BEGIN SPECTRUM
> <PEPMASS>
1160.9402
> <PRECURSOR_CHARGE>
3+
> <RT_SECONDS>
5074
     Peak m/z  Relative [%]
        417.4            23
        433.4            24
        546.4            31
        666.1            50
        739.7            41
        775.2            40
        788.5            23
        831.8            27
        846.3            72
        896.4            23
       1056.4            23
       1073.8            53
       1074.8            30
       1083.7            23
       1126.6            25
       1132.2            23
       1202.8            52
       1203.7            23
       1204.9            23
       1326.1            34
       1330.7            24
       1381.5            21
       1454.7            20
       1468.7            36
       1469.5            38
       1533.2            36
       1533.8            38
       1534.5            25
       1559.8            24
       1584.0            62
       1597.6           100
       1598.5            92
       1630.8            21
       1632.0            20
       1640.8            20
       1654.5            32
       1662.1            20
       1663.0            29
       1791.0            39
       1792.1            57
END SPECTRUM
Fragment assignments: 417.4 y3, 433.4 b1, 546.4 y4, 666.1 b8^2+, 739.7 b9^2+, 775.2 b10^2+, 788.5 y6, 831.8 b11^2+, 846.3 y16^2+, 896.4 b12^2+, 1073.8 b6, 1074.8 b6 M+1, 1126.6 y10-NH3, 1202.8 b7, 1203.7 b7 M+1, 1326.1 y24^2+, 1330.7 b8, 1381.5 y25-H2O^2+, 1468.7 y26^2+ or b24^2+, 1533.2 b25^2+, 1597.6 b26^2+, 1662.1 b11, 1791.0 b12
Proposed sequence: [+304.2054]-QLRELEEQFALEAGGYQAGAARLEEELR
Estimated probability: 0.99
Elemental formula: C144[13C]7H242N43[15N]O50
Monoisotopic mass: 3479.7952 Da
Explained intensity: 60%
Bond coverage: 13 of 27
Observed mass: 3479.799 Da
Residues the ladder does not order: L2-E4, L5-E6, A13-R22, L23-E24, L27-R28

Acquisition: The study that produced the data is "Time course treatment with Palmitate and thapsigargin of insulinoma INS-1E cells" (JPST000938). This sample is of Rattus rattus origin. Conditions of this sample: material: INS-1E insulinoma cells; strain: INS-1E. The protease used was trypsin. Instrument and fragmentation method: LTQ Orbitrap Velos, CID. Expect fragment mass errors of up to 0.5 m/z.